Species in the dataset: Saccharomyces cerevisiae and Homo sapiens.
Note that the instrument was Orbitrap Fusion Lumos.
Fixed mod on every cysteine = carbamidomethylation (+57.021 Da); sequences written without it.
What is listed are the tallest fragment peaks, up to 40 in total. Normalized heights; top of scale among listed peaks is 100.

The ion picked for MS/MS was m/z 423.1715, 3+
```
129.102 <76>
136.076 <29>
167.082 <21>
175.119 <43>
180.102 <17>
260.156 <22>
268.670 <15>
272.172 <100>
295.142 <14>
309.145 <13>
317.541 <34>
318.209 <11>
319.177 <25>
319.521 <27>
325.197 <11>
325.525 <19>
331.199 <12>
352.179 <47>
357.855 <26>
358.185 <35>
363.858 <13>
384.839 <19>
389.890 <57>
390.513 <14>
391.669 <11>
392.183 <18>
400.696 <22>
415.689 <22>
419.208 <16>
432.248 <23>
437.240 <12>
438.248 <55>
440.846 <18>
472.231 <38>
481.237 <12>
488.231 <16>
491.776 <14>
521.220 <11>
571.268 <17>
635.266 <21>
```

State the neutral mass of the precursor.
Multiplying (m/z − 1.00728) by 3 gives a neutral mass of 1266.493 Da.

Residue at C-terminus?
Arginine, R.

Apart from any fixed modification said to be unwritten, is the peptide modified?
Yep: phosphorylation on S3, phosphorylation on S5 and phosphorylation on S7.

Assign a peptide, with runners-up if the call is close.
KLS(ph)RS(ph)PS(ph)PR
Assignment confidence: 0.99
Also possible: none in contention

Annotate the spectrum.
y1 at 175.119 | y2 at 272.172 | precursor-H3PO4³⁺ at 390.513 | y4-H3PO4 at 438.248 | y8-H3PO4²⁺ at 521.220